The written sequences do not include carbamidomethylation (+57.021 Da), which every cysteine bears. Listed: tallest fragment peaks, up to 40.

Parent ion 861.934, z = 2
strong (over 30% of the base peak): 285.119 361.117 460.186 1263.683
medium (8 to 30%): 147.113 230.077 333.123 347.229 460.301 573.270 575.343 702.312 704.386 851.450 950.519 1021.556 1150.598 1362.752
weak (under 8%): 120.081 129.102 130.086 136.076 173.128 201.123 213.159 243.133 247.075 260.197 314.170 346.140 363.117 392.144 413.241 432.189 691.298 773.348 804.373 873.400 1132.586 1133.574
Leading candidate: [+43.0058]-ADMVIEAVFEDLSLK, 0.99
Calculated mass: 1721.8546 Da; Backbone bonds with an ion: 12 of 14; Protein match: Trifunctional enzyme subunit alpha, mitochondrial (HADHA, P40939); Residues: 441-455; Species: Homo sapiens; Order not shown by the fragments: A1-D2, D11-L12
Matched peaks:
| m/z | ion |
|---|---|
| 120.081 | imm F |
| 129.102 | y1-H2O |
| 130.086 | y1-NH3 |
| 147.113 | y1 |
| 173.128 | internal-LS-CO |
| 201.123 | internal-LS |
| 213.159 | internal-VI |
| 230.077 | b2 |
| 243.133 | internal-IE |
| 247.075 | internal-DM |
| 260.197 | y2 |
| 314.170 | internal-IEA |
| 333.123 | a3 |
| 346.140 | internal-DMV |
| 347.229 | y3 |
| 361.117 | b3 |
| 392.144 | internal-FED |
| 413.241 | internal-VIEA |
| 432.189 | a4 |
| 460.186 | b4 |
| 573.270 | b5 |
| 575.343 | y5 |
| 702.312 | b6 |
| 704.386 | y6 |
| 773.348 | b7 |
| 851.450 | y7 |
| 950.519 | y8 |
| 1021.556 | y9 |
| 1132.586 | y10-H2O |
| 1133.574 | y10-NH3 |
| 1150.598 | y10 |
| 1263.683 | y11 |
| 1362.752 | y12 |

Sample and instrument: The sample was obtained from Homo sapiens. Cleaved with trypsin. How were the ions fragmented? By HCD.